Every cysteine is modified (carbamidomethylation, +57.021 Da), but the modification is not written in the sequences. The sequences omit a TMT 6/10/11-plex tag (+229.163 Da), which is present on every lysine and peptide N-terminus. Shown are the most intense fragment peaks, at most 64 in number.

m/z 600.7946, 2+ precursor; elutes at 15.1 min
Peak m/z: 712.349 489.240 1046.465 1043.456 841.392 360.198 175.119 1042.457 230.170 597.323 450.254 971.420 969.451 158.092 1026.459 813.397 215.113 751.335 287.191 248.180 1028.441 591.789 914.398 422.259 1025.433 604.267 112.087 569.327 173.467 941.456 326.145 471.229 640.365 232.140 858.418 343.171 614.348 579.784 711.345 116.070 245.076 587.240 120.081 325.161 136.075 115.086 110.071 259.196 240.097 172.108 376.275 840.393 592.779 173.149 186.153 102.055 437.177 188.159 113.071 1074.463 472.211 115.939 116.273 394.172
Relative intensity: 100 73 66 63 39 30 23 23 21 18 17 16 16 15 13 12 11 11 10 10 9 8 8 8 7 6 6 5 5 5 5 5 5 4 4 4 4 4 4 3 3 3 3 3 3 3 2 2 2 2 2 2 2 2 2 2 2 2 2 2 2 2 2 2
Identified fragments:
- y1+, 175.119
- y2+, 232.140
- y3+, 360.198
- y4+, 489.240
- y5+, 604.267
- y6+, 751.335
- y7+, 914.398
- b1+, 287.191
- b2+, 450.254
- b3+, 597.323
- b4+, 712.349
- b5+, 841.392
- b6+, 969.451
- y1-NH3+, 158.092
- y2-NH3+, 215.113
- y3-NH3+, 343.171
- y4-H2O+, 471.229
- y4-NH3+, 472.211
- y5-NH3+, 587.240
- a1+, 259.196
- a2+, 422.259
- a3+, 569.327
- a5+, 813.397
- a6+, 941.456
- precursor-H2O++, 591.789
- internal-DE, 245.076
- Imm-E, 102.055
- Imm-R-NH3, 112.087
- Imm-F, 120.081
- Imm-Y, 136.075
- intact tag, 230.170
Peptide call: GYFDEQGR (prob. 0.99)
PTMs: only the fixed ones; Molecular formula: C50[13C]4H78N13[15N]O17; Precursor error: -2.3 ppm; Share of listed intensity explained: 63%; Cleavages seen: 7 of 7; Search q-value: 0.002; Source protein: Putative woronin body protein (CTHT_0014000, G0S1L2); Location: 326-333; Measured neutral mass: 1199.575 Da; Specificity: one end was not made by the enzyme

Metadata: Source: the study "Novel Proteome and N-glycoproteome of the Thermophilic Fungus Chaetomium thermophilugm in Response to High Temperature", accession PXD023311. Sample from Thermochaetoides thermophila. Sample conditions: strain: CGMCC 3.17990; material: mycelium; medium: CCM medium; time: 3 days growth; temperature: 30, 50 and 55 °C mixed in one TMT set; fraction: 7. Digested with trypsin. Instrument: Q Exactive Plus; fragmentation: HCD.